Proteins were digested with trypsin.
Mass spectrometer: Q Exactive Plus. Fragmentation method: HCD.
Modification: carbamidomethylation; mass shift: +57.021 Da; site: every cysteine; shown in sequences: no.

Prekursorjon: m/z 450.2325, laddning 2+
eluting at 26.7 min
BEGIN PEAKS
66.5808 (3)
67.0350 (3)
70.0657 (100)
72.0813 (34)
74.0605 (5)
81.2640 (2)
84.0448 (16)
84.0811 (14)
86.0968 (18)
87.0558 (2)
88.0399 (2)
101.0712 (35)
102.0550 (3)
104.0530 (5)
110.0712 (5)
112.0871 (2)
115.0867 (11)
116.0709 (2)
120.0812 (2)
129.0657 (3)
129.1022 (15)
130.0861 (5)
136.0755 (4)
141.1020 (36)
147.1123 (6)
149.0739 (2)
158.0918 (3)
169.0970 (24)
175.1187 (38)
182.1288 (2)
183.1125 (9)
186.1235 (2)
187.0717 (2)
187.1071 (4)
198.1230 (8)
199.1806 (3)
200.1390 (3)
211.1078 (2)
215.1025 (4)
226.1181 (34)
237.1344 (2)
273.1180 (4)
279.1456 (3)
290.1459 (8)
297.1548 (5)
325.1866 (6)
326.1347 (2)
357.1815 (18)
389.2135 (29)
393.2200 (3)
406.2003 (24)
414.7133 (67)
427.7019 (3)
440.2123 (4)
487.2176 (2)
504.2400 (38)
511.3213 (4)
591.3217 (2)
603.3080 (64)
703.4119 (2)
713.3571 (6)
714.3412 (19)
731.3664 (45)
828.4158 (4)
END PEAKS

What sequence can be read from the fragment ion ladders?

Neutral mass 898.450 Da (precursor m/z 450.2325, 2+).

y series, read from the C-terminus, beginning at water plus a proton (19.018):
y1 175.1187: +156.1009 = R
y2 290.1459: +115.0272 = D
y3 389.2135: +99.0676 = V
y4 504.2400: +115.0265 = D
y5 603.3080: +99.0680 = V
y6 731.3664: +128.0584 = Q
y7 828.4158: +97.0494 = P
Spacing between the final y ion and MH+: 71.04 = A

b ions read from the N-terminal end; the starting point is a proton (1.007):
b2 169.0970: +168.0897 = possibly A + P (order not shown)
b3 297.1548: +128.0578 = Q

Peptide matched to the spectrum: APQVDVDR, computed mass 898.451 Da.

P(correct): 0.99
Fragment assignments: 175.1187 -> y1 | 290.1459 -> y2 | 389.2135 -> y3 | 504.2400 -> y4 | 603.3080 -> y5 | 731.3664 -> y6 | 828.4158 -> y7 | 414.7133 -> y7(2+) | 169.0970 -> b2 | 297.1548 -> b3 | 158.0918 -> y1-NH3 | 273.1180 -> y2-NH3 | 487.2176 -> y4-NH3 | 713.3571 -> y6-H2O | 714.3412 -> y6-NH3 | 357.1815 -> y6-H2O(2+) | 406.2003 -> y7-NH3(2+) | 279.1456 -> b3-H2O | 141.1020 -> a2 | 187.1071 -> internal-VD-CO | 198.1230 -> internal-PQ-CO | 215.1025 -> internal-VD | 226.1181 -> internal-PQ | 325.1866 -> internal-PQV | 440.2123 -> internal-PQVD | 70.0657 -> imm P | 72.0813 -> imm V | 84.0448 -> imm Q-NH3 | 88.0399 -> imm D | 101.0712 -> imm Q | 112.0871 -> imm R-NH3